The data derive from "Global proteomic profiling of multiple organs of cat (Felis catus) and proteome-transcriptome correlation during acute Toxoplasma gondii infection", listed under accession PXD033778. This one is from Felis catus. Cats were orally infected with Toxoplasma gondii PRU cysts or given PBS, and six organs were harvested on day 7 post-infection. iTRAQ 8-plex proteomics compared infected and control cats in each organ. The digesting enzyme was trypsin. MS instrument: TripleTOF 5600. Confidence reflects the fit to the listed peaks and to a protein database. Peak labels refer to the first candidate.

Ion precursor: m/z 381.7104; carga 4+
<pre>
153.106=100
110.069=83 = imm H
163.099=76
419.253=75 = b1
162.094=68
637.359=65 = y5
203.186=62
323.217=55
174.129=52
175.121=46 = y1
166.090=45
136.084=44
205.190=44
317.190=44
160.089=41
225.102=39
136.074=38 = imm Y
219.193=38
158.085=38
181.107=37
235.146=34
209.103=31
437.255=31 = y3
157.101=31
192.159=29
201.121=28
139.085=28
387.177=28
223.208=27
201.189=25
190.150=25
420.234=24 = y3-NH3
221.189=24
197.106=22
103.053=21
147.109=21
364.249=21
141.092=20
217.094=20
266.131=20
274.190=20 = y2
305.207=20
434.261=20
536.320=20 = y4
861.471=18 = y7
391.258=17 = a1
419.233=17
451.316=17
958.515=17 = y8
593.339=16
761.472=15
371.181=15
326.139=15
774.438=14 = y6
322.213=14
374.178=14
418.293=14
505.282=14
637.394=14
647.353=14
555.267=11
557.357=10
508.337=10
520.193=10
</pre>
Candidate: [+304.2054]-NFPSHTVYVR
Chance of being right: 99%
Mass error: -4.9 ppm
Intensity explained: 24%
Bond coverage: 9 of 9
Source protein: Titin (TTN, A0ABI8A553)
Residues: 28623-28632
Organism: Felis catus
Residues whose order the peaks leave open: none